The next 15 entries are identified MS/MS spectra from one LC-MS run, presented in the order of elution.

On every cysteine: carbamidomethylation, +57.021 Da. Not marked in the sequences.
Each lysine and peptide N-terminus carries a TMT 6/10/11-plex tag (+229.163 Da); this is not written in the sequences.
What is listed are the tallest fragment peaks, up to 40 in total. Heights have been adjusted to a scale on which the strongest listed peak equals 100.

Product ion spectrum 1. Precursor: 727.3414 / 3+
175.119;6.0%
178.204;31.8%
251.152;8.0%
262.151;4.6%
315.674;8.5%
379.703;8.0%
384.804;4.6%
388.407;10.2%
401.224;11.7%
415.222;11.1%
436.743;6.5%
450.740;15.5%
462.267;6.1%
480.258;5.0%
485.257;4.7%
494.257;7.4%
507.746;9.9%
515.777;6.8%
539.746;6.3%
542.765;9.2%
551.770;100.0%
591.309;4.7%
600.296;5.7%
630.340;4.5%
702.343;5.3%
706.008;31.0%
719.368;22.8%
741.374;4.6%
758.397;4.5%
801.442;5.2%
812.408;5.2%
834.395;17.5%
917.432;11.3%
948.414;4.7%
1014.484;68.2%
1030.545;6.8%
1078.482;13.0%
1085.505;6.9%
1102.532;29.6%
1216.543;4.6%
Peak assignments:
y1 +R	175.12
y2 +S	262.15
y4 +TV	462.27
y5 +E	591.31
y6 +Q	719.37
y7 +D	834.40
y9 +PM[Oxidation]	1078.48
y9(2+)	539.75
b2(2+) +RD	251.15
b3 +E	630.34
b3(2+)	315.67
b4 +Q	758.40
b4(2+)	379.70
b5(2+) +A	415.22
b6(2+) +A	450.74
b7(2+) +S	494.26
b8 +D	1102.53
b8(2+)	551.77
b9(2+) +P	600.30
y6-NH3	702.34
y8-CH4SO	917.43
y9-CH4SO	1014.48
y9-CH4SO(2+)	507.75
y11-CH4SO	1216.54
b4-NH3	741.37
b5-NH3	812.41
b8-NH3	1085.51
b8-H2O(2+)	542.77
parent-CH4SO(3+)	706.01
Sequences that fit:
#1 RDEQAASDPM[Oxidation]DQETVSR | 0.99

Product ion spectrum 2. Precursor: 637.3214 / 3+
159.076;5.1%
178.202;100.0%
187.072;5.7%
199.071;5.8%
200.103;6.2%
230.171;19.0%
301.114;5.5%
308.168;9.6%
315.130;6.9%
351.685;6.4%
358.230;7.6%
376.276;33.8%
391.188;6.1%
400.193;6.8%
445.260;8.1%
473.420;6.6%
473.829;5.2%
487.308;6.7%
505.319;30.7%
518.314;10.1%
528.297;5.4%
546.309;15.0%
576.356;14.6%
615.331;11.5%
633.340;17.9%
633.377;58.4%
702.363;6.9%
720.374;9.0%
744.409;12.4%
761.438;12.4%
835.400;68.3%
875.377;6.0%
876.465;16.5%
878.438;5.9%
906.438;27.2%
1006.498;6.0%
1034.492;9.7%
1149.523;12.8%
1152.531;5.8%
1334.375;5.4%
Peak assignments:
y1 +K	376.28
y2 +E	505.32
y3 +A	576.36
y4 +G	633.38
y5 +Q	761.44
y6 +D	876.47
b2 +GA	358.23
b3 +S	445.26
b4 +T	546.31
b5 +S	633.34
b6 +S	720.37
b7 +D	835.40
b8 +A	906.44
b9 +Q	1034.49
b10 +D	1149.52
y2-H2O	487.31
y5-NH3	744.41
b4-H2O	528.30
b5-H2O	615.33
b6-H2O	702.36
a4	518.31
a8	878.44
a9	1006.50
int. AS	159.08
int. DA	187.07
int. AQ	200.10
int. DQG	301.11
int. DAQ	315.13
whole tag	230.17
Sequences that fit:
#1 GASTSSDAQDQGAEK | 0.99

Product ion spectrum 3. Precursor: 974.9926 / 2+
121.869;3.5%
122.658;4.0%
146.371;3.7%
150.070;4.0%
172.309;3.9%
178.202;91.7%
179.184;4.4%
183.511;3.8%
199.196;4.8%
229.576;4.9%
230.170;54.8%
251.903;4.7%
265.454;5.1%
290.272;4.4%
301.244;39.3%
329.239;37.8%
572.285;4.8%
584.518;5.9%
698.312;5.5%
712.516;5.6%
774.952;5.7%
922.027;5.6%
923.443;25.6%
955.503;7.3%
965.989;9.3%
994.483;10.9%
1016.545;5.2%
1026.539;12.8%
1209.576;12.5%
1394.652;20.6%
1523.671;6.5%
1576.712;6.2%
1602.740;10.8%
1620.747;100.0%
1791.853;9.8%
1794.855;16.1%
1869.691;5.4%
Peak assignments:
y9	923.44
y10 +A	994.48
y12 +SQ	1209.58
y14 +GQ	1394.65
y16 +PE	1620.75
b1 +V	329.24
b7	955.50
b8 +A	1026.54
y16-H2O	1602.74
a1	301.24
parent-H2O(2+)	965.99
whole tag	230.17
Sequences that fit:
#1 VPEGQSQAPSSTSTSTR | 0.90

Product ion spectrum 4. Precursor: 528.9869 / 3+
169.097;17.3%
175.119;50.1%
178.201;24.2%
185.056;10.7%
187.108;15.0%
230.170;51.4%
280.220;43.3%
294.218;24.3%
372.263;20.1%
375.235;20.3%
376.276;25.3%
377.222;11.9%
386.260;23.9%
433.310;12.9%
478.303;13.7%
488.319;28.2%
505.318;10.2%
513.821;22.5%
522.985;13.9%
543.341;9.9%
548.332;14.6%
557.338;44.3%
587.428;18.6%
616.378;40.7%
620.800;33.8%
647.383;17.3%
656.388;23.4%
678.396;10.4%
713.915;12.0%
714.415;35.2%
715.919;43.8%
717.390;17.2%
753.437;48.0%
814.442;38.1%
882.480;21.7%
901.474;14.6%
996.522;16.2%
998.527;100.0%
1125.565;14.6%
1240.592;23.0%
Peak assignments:
y1 +R	175.12
y3 +TV	375.24
y7	717.39
y8 +P	814.44
y9 +S	901.47
y10 +P	998.53
b1 +K	587.43
b1(2+)	294.22
b3(2+) +PS	386.26
b5(2+) +PS	478.30
b6(2+) +A	513.82
b7(2+) +S	557.34
b9(2+) +PT	656.39
b7-H2O(2+)	548.33
b9-H2O(2+)	647.38
parent-H2O(3+)	522.99
whole tag	230.17
Sequences that fit:
#1 KPSPSASPTVR | 0.99

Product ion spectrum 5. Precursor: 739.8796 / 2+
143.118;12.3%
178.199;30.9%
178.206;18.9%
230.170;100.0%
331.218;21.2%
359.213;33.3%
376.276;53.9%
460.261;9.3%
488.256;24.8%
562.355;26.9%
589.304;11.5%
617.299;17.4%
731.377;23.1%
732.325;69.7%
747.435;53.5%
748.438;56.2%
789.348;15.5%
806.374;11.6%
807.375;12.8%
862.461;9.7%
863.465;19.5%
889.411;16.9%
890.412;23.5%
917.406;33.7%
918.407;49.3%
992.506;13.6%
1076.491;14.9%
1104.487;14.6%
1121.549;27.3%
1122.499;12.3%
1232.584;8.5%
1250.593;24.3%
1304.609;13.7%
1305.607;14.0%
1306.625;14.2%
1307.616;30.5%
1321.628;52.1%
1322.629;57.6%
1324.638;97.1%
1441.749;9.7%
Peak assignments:
y1 +K	376.28
y2 +W	562.36
y4 +GQ	747.44
y5 +D	862.46
b1 +E	359.21
b2 +E	488.26
b3 +E	617.30
b4 +D	732.33
b5 +G	789.35
b6 +Q	917.41
a1	331.22
a2	460.26
a3	589.30
a6	889.41
whole tag	230.17
Sequences that fit:
#1 EEEDGQWK | 0.99

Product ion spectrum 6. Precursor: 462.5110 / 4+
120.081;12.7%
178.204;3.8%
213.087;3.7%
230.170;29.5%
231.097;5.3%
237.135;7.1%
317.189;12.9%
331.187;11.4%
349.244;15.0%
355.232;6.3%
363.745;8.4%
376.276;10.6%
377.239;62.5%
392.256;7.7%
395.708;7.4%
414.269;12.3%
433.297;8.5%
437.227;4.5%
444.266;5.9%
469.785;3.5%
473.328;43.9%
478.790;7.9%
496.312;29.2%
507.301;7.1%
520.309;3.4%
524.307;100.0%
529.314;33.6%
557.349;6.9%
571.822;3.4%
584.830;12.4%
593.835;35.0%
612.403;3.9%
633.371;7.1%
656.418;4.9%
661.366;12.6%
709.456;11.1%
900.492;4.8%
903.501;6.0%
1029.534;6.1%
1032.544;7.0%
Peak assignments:
y1 +K	376.28
y2 +P	473.33
y4(2+) +PR	363.75
y5(2+) +T	414.27
y6(2+) +E	478.79
y7(2+) +T	529.31
y8(2+) +E	593.84
b1 +F	377.24
b2 +F	524.31
b3 +H	661.37
b3(2+)	331.19
b4(2+) +E	395.71
y3-NH3	612.40
y4-NH3	709.46
y4-NH3(2+)	355.23
y6-H2O(2+)	469.79
y7-H2O(2+)	520.31
y8-H2O(2+)	584.83
b5-H2O(2+)	437.23
a1	349.24
a2	496.31
a3	633.37
int. ET-H2O	213.09
int. ET	231.10
immonium F	120.08
whole tag	230.17
Sequences that fit:
#1 FFHETETPRPK | 0.99

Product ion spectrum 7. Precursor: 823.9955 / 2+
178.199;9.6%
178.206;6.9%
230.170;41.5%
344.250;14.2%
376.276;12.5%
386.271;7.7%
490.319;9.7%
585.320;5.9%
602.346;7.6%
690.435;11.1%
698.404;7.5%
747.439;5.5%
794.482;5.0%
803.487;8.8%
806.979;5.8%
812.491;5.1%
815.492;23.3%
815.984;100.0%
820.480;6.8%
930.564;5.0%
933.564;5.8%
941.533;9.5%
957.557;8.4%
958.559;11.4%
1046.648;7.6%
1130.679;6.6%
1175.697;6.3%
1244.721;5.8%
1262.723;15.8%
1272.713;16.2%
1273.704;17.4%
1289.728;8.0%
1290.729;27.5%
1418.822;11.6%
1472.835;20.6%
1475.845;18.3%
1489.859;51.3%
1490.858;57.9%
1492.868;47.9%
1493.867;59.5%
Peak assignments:
y1 +K	376.28
y2 +N	490.32
y4 +SL	690.44
b1 +R	386.27
b3 +SE	602.35
b6 +LLE	957.56
b3-NH3	585.32
b4-NH3	698.40
whole tag	230.17
Sequences that fit:
#1 RSELLESLNK | 0.90

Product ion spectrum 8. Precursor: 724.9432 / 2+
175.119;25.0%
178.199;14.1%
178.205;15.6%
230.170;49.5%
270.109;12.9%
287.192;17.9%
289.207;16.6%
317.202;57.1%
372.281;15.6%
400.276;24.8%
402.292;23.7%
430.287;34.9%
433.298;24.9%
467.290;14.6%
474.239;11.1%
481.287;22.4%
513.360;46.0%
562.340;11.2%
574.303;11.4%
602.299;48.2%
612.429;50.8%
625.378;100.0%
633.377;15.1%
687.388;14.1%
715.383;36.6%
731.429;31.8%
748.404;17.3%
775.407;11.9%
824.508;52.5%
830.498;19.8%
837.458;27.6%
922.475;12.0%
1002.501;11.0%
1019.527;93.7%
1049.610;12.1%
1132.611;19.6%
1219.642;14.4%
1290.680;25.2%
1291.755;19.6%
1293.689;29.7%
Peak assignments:
y1 +R	175.12
y5	625.38
y7 +PD	837.46
y9 +LV	1049.61
b1 +G	287.19
b2 +L	400.28
b3 +L	513.36
b4 +V	612.43
b6 +PD	824.51
b7(2+) +H	481.29
a2	372.28
whole tag	230.17
Sequences that fit:
#1 GLLVPDHVITR | 0.99
Probable co-eluting peptide: SLPFGVQSTQR (2+), giving b2 430.29, b5 731.43, y7 775.41, b6 830.50, y8 922.48, y9 1019.53, y10 1132.61

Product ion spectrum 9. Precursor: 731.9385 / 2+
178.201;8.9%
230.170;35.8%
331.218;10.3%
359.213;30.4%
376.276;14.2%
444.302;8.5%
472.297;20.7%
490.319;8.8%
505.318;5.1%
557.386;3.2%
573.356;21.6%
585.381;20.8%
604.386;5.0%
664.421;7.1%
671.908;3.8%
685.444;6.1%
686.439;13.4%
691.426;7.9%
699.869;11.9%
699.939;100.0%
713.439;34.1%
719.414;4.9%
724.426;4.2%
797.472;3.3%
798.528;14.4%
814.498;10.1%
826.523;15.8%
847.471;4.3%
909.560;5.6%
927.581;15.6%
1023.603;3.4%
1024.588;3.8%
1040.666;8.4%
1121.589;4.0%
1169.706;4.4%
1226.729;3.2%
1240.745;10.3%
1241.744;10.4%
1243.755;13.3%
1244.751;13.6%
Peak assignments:
y1 +K	376.28
y2 +N	490.32
b1 +E	359.21
b2 +I	472.30
b3 +L	585.38
b4 +Q	713.44
b5 +I	826.52
y3-CH4SO	573.36
y4-CH4SO	686.44
y5-CH4SO	814.50
y6-CH4SO	927.58
y7-CH4SO	1040.67
b6-CH4SO	909.56
b7-CH4SO	1023.60
a1	331.22
a2	444.30
a3	557.39
a4	685.44
a5	798.53
parent-CH4SO(2+)	699.94
whole tag	230.17
Sequences that fit:
#1 EILQIM[Oxidation]NK | 0.99

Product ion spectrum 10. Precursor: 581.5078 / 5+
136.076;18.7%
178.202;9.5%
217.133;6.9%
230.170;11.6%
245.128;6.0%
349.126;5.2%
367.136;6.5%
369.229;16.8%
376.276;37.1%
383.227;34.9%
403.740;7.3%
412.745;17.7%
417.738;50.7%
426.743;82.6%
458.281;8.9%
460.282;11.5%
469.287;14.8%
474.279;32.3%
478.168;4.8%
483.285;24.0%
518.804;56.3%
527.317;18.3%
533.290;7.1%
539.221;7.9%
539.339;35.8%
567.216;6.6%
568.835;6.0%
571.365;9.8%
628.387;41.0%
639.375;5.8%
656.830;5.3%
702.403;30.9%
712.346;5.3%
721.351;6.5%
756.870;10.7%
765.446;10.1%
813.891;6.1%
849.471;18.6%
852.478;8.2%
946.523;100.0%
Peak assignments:
y1 +K	376.28
y2 +Y	539.34
y3 +Y	702.40
y4 +F	849.47
y5 +P	946.52
y8(2+) +NDH	656.83
y9(2+) +E	721.35
y10(2+) +A	756.87
y11(2+) +N	813.89
b2 +EV	458.28
b3 +L	571.37
b4 +G	628.39
b5 +H	765.45
b5(2+)	383.23
b6 +S	852.48
b6(2+)	426.74
b7(2+) +I	483.29
b8(2+) +A	518.80
b10(2+) +QL	639.38
y9-H2O(2+)	712.35
b6-H2O(2+)	417.74
b7-H2O(2+)	474.28
int. PF-CO	217.13
int. PF	245.13
int. NDH	367.14
immonium Y	136.08
whole tag	230.17
Sequences that fit:
#1 EVLGHSIAQLNAENDHPFYYK | 0.99

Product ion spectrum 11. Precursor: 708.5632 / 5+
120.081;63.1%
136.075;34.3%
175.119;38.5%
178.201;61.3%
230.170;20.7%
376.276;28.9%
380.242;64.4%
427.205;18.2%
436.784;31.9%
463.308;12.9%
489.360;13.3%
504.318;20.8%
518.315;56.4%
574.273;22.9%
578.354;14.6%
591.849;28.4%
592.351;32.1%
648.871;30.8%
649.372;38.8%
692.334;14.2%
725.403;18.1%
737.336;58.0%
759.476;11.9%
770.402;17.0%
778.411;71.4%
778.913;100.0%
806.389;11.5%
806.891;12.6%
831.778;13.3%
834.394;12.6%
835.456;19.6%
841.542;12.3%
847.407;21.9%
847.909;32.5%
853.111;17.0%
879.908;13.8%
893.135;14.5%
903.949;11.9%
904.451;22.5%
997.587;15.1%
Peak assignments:
y1 +R	175.12
y3 +HD	427.21
y4 +F	574.27
y5 +Y	737.34
b3 +KGD	759.48
b3(2+)	380.24
b4(2+) +I	436.78
b5(2+) +Y	518.32
b6(2+) +F	591.85
b7(2+) +N	648.87
b10(2+) +SGD	778.41
immonium F	120.08
immonium Y	136.08
whole tag	230.17
b6(2+) iso1	592.35
b7(2+) iso1	649.37
b10(2+) iso1	778.91
Sequences that fit:
#1 KGDIYFNSGDLLM[Oxidation]IDRENFVYFHDR | 0.90

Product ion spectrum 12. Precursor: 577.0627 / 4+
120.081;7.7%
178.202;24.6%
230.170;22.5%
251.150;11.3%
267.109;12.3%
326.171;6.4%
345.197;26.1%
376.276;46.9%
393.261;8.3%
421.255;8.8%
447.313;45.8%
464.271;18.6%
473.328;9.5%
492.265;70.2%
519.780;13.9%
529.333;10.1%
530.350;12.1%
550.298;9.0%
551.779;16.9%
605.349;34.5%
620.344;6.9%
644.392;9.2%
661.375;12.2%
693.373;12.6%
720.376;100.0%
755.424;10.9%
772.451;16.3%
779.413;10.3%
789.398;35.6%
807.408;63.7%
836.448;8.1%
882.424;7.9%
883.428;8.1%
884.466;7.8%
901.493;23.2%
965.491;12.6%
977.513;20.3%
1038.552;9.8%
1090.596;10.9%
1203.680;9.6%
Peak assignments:
y1 +K	376.28
y2 +A	447.31
y5 +QNM[Oxidation]	836.45
y6 +E	965.49
y7(2+) +H	551.78
y10(2+) +GLL	693.37
b1 +D	345.20
b2 +F	492.27
b3 +I	605.35
b4 +D	720.38
b5 +S	807.41
b7 +LG	977.51
b8 +L	1090.60
b9 +L	1203.68
y3-CH4SO	530.35
y4-CH4SO	644.39
y5-CH4SO	772.45
y6-CH4SO	901.49
y7-CH4SO	1038.55
y7-CH4SO(2+)	519.78
y10-CH4SO(2+)	661.38
b5-H2O	789.40
a2	464.27
a5	779.41
int. LH	251.15
int. HE	267.11
int. GLLH	421.26
immonium F	120.08
whole tag	230.17
Sequences that fit:
#1 DFIDSLGLLHEQNM[Oxidation]AK | 0.99

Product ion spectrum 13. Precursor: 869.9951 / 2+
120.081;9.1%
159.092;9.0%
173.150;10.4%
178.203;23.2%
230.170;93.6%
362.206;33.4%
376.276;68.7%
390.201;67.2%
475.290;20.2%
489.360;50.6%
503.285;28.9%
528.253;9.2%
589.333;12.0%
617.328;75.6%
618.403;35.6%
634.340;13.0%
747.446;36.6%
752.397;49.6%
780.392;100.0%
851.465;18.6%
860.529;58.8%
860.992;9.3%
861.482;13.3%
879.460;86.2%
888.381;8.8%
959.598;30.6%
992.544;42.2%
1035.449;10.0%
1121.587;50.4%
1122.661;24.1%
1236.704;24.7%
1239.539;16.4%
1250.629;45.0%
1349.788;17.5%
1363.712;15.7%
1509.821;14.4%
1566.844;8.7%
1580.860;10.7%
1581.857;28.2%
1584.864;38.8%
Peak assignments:
y1 +K	376.28
y2 +L	489.36
y3 +E	618.40
y4 +E	747.45
y5 +L	860.53
y6 +V	959.60
y7 +Y	1122.66
y8 +N	1236.70
y9 +L	1349.79
b1 +C	390.20
b2 +L	503.29
b3 +N	617.33
b4 +Y	780.39
b5 +V	879.46
b6 +L	992.54
b7 +E	1121.59
b8 +E	1250.63
b9 +L	1363.71
a1	362.21
a2	475.29
a3	589.33
a4	752.40
a5	851.47
parent-H2O(2+)	860.99
parent-NH3(2+)	861.48
whole tag	230.17
Sequences that fit:
#1 CLNYVLEELK | 0.99

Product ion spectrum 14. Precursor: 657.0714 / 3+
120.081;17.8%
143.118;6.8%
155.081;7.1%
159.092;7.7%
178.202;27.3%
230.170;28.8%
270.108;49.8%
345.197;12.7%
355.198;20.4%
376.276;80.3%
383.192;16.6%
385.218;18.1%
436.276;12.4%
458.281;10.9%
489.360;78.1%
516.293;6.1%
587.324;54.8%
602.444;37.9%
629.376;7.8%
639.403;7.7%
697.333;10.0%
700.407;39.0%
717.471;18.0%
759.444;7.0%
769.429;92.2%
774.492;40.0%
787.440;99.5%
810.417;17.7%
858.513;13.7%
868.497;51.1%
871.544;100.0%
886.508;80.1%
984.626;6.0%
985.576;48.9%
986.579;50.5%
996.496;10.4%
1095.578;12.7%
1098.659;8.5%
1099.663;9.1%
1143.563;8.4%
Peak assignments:
y1 +K	376.28
y2 +L	489.36
y3 +I	602.44
y4 +D	717.47
y5 +G	774.49
y6 +P	871.54
y6(2+)	436.28
y7 +L	984.63
b1 +D	345.20
b2 +I	458.28
b3 +E	587.32
b4 +L	700.41
b5 +S	787.44
b6 +V	886.51
b7 +V	985.58
b8 +L	1098.66
b5-H2O	769.43
b6-H2O	868.50
a5	759.44
a6	858.51
int. PG	155.08
int. PGD	270.11
int. LPGD	383.19
whole tag	230.17
b7 iso1	986.58
b8 iso1	1099.66
Sequences that fit:
#1 DIELSVVLPGDILK | 0.99

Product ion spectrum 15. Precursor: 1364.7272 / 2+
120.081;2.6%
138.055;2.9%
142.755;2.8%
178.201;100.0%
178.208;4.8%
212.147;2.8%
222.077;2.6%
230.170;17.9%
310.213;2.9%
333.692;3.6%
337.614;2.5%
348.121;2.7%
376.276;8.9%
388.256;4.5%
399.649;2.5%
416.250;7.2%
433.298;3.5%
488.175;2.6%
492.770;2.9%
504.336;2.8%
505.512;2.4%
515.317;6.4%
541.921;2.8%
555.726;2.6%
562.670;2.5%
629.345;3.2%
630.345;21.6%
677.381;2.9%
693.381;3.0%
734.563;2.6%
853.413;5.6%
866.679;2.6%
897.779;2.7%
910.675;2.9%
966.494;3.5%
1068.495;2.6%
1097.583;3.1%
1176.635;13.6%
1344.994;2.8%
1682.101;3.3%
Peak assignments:
y1 +K	376.28
y4 +DMA	693.38
y5 +C	853.41
y6 +L	966.49
y8 +PI	1176.64
b1 +W	416.25
b2 +V	515.32
b3 +D	630.35
b8	1097.58
a1	388.26
int. PVL	310.21
whole tag	230.17
Sequences that fit:
#1 WVDPSSPVLLNDPILCDMAK | 0.90

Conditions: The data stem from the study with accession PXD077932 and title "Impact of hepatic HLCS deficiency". Taxonomy: Mus musculus. Conditions of this sample: run type: fraction series; material: liver; genotype: Hlcs floxed; time: 24 h fasted; tmt mix: eGFP-injected control and iCre-injected Hlcs liver knockout; fraction: 8. Digested with trypsin. The measurements used Orbitrap Fusion Lumos as the mass spectrometer and HCD for fragmentation.